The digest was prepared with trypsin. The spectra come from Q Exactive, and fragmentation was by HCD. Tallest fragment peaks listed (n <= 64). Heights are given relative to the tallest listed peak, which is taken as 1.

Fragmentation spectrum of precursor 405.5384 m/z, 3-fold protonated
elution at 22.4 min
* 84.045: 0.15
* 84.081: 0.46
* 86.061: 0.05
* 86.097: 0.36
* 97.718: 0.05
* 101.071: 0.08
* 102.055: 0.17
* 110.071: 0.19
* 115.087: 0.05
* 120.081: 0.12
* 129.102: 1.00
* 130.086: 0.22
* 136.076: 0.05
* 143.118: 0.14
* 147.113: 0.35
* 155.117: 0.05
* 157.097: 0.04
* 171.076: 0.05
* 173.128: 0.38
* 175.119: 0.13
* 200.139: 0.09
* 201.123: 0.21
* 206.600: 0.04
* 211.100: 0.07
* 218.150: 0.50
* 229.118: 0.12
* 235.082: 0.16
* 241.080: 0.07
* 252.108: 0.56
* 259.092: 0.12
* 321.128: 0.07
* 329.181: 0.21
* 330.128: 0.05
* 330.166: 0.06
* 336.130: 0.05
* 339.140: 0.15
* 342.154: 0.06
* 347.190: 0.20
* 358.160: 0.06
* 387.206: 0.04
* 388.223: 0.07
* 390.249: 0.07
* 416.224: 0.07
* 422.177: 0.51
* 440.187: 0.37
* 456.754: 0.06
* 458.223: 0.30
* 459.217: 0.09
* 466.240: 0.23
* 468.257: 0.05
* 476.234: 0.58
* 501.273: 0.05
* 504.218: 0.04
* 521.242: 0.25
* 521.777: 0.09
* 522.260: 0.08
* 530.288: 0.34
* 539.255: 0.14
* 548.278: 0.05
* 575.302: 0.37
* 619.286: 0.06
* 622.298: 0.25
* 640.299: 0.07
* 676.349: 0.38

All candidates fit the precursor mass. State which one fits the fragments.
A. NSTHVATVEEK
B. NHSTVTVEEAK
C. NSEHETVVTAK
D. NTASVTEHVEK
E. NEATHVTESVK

Choice B (NHSTVTVEEAK). Matched b and y ions: 4 for A, 11 for B, 2 for C, 1 for D and 1 for E.

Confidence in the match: 0.99
Fragment annotation: 84.045 = Imm-E-18, 84.081 = Imm-K-17, 102.055 = Imm-E, 110.071 = Imm-H, 129.102 = y1-18, 130.086 = y1-17, 147.113 = y1, 200.139 = y2-18, 201.123 = y2-17, 218.150 = y2, 229.118 = internal-VE, 235.082 = b2-17, 241.080 = internal-EE-18, 252.108 = b2, 259.092 = internal-EE, 321.128 = b3-18, 329.181 = y3-18, 330.128 = internal-EEA, 330.166 = y3-17, 339.140 = b3, 347.190 = y3, 358.160 = internal-VEE, 422.177 = b4-18, 440.187 = b4, 458.223 = y4-18, 476.234 = y4, 521.242 = b5-18, 539.255 = b5, 575.302 = y5, 622.298 = b6-18, 640.299 = b6, 676.349 = y6